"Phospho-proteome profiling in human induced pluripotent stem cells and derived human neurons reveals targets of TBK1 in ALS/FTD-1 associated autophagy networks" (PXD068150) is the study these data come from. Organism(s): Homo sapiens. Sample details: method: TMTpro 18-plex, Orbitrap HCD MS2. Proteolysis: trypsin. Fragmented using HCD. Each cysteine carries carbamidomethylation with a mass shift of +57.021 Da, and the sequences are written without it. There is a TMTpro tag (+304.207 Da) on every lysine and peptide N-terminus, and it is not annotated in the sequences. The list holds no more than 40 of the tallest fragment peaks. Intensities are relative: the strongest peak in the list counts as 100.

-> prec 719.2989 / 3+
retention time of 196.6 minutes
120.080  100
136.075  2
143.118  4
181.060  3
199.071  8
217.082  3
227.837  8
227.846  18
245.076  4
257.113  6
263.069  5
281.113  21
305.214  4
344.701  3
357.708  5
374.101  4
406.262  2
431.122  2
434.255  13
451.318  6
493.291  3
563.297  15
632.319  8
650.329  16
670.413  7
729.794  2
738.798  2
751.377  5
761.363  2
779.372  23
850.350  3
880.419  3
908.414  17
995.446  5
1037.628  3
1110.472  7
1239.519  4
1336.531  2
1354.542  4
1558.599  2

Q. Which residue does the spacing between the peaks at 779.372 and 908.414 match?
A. Delta = 129.042; match: glutamate (E) (residue mass 129.043).

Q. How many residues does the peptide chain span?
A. 16 residues in total.

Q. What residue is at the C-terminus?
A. Aspartate, i.e. D.

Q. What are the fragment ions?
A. 120.080 -> immonium F; 199.071 -> internal ES-H2O; 217.082 -> internal ES; 245.076 -> internal DE; 263.069 -> internal DM[Oxidation]; 281.113 -> y2; 305.214 -> tag ion; 406.262 -> a1; 434.255 -> b1; 563.297 -> b2; 632.319 -> b3-H2O; 650.329 -> b3; 751.377 -> a4; 761.363 -> b4-H2O; 779.372 -> b4; 880.419 -> a5; 908.414 -> b5; 995.446 -> b6; 1110.472 -> b7; 1239.519 -> b8; 1336.531 -> b9-H2O; 1354.542 -> b9; 1558.599 -> b11

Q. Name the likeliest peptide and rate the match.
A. EESEESDEDM[Oxidation]GFGLFD
Estimated confidence: almost certain, 99%